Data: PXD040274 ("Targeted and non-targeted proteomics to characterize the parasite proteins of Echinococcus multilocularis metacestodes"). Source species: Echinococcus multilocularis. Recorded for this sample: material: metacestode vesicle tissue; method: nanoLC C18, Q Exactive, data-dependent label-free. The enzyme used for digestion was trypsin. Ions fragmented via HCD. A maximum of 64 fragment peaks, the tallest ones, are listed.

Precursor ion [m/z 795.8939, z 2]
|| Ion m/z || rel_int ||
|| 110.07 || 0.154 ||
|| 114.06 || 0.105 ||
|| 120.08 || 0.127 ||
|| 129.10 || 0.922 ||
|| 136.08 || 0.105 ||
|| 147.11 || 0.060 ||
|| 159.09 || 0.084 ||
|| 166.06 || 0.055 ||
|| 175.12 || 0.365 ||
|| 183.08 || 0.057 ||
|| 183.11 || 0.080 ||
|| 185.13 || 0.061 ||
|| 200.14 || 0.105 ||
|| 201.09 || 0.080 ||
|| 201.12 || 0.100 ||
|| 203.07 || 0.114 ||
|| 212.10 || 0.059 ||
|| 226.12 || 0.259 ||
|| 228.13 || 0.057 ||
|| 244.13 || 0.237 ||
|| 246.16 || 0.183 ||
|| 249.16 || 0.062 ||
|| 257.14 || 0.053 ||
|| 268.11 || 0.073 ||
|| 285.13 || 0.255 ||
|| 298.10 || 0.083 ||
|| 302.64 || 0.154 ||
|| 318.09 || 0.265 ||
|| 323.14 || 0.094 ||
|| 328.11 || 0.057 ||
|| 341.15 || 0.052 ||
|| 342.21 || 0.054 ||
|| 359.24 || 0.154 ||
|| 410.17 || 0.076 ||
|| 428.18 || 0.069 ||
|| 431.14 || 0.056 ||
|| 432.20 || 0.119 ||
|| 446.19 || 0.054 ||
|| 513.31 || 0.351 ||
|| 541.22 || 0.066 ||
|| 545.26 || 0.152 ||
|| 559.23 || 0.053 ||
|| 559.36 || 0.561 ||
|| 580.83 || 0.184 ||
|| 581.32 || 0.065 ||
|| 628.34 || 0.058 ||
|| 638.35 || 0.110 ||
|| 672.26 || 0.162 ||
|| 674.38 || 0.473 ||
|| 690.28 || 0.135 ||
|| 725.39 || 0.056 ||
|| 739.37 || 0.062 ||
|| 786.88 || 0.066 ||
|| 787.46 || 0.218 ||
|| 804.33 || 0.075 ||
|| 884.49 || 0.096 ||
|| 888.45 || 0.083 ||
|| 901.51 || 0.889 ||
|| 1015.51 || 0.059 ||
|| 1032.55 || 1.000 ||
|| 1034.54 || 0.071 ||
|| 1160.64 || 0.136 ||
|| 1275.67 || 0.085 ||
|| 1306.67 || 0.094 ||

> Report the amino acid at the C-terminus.
R (arginine).

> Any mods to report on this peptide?
Yes - acetylation on the N-terminus.

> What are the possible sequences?
1. [Acetyl]-ASDDKMNIDSIIAR (0.99)

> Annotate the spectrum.
y1 175.12 | y2 246.16 | y3 359.24 | y5 559.36 | y6 674.38 | y7 787.46 | y8 901.51 | y9 1032.55 | y10 1160.64 | y10^2 580.83 | y11 1275.67 | y11^2 638.35 | y13^2 739.37 | b1 114.06 | b2 201.09 | b4 431.14 | b5 559.23 | b6 690.28 | b7 804.33 | y3-NH3 342.21 | y8-NH3 884.49 | y9-NH3 1015.51 | b2-H2O 183.08 | b3-H2O 298.10 | b5-H2O 541.22 | b6-H2O 672.26 | parent-H2O^2 786.88 | int SI-H2O 183.11 | int IA 185.13 | int NI-CO 200.14 | int SI 201.12 | int SD 203.07 | int NI 228.13 | int DK 244.13 | int SDD 318.09 | int SDDK 446.19

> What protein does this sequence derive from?
Serine/threonine-protein phosphatase (EmuJ_000779500, A0A068YD17), residues 2 to 15.

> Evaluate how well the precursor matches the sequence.
By calculation the m/z is 795.8932, which means an error of +0.8 ppm.

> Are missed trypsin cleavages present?
Count: 1. Location: after K5.

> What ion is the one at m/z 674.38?
The annotation at m/z 674.38 is y6, which stands for the last 6 residues (DSIIAR), charge 1+.